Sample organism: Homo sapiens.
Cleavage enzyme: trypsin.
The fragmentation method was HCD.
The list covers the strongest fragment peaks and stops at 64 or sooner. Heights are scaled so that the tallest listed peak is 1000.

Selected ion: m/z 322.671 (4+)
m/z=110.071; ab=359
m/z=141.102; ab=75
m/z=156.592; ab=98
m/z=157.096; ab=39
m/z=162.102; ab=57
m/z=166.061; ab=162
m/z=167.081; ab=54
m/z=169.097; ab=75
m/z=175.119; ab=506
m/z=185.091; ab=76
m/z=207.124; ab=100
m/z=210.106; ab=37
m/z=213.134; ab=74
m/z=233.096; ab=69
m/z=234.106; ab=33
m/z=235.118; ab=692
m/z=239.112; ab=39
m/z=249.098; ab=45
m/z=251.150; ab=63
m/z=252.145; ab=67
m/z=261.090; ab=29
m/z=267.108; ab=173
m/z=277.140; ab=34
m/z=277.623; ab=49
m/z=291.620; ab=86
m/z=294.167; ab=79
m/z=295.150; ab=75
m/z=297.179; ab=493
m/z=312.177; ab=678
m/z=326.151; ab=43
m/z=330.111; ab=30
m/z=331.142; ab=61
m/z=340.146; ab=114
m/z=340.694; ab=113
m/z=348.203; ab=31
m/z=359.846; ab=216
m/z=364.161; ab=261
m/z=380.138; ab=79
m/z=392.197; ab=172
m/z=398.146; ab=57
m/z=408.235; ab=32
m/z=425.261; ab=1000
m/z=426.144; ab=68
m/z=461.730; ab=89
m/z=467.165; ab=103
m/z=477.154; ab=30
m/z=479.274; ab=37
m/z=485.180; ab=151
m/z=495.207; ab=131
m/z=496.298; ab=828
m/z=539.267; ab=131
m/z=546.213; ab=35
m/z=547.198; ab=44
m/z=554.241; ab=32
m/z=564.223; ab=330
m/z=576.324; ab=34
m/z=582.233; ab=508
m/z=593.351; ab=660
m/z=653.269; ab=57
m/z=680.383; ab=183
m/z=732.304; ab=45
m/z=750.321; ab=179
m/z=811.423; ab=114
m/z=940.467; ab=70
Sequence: LPHEMSPALHR - 0.99
Mods: none
Elemental formula: C56H90N18O15S
Theoretical neutral mass: 1286.6554 Da
Bond coverage: 10 of 10
Protein's organism: Homo sapiens
Residues whose order the peaks leave open: none
Peaks accounted for:
110.07  H immonium
141.10  int PA-CO
156.59  y2++
157.10  int SP-CO
167.08  int SP-H2O
169.10  int PA
175.12  y1
185.09  int SP
207.12  int PH-CO
213.13  y3++
233.10  int EM-CO
235.12  int PH
239.11  int HE-CO
249.10  int HE-H2O
251.15  int LH
261.09  int EM
267.11  int HE
294.17  y2-H2O
295.15  y2-NH3
297.18  y5++
312.18  y2
340.69  y6++
348.20  b3
359.85  y9+++
364.16  int PHE
380.14  int HEM-H2O
392.20  y10+++
398.15  int HEM
408.24  y3-NH3
425.26  y3
461.73  y8-H2O++
479.27  y4-NH3
485.18  int HEMS
496.30  y4
539.27  y9++
576.32  y5-NH3
582.23  int PHEMS
593.35  y5
680.38  y6
811.42  y7
940.47  y8